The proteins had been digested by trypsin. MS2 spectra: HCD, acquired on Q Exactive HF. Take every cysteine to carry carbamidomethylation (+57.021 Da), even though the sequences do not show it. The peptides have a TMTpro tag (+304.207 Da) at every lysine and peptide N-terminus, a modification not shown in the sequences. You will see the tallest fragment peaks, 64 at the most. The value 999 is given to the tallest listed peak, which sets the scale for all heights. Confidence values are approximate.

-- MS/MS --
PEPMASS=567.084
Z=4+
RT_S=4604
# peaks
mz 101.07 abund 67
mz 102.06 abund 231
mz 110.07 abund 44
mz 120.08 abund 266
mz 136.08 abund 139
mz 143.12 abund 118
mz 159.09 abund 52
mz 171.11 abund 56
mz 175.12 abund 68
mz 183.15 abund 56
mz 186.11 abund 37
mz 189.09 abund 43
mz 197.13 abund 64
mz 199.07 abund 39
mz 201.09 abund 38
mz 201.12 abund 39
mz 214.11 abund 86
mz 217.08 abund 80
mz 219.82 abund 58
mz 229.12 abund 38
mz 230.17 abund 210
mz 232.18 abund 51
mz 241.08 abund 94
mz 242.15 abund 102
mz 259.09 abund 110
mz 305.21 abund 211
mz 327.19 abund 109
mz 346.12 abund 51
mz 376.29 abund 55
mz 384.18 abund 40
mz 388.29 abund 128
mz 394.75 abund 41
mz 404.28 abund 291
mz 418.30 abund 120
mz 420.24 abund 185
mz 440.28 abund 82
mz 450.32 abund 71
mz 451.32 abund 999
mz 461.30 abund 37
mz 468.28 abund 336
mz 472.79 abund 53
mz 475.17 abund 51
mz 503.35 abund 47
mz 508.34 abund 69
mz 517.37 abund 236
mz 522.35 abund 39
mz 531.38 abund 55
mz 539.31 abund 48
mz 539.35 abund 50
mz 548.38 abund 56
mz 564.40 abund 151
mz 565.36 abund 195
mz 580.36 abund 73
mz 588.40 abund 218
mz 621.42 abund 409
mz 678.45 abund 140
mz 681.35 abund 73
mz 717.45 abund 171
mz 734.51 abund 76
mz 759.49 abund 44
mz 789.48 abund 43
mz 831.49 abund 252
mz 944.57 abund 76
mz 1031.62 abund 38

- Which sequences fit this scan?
  1. VIAENLSEEEIIGLK (almost certain)

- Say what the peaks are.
  102.06 E immonium, 305.21 tag ion, 346.12 int SEE, 376.29 a1, 404.28 b1, 451.32 y1, 475.17 int SEEE, 517.37 b2, 564.40 y2, 588.40 b3, 621.42 y3, 717.45 b4, 734.51 y4, 831.49 b5, 944.57 b6

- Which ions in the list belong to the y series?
  y1, y2, y3 and y4.

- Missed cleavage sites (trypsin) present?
  Missed sites: 0.

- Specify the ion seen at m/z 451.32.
  The annotation at m/z 451.32 is y1, which stands for the last residue (K), charge 1+.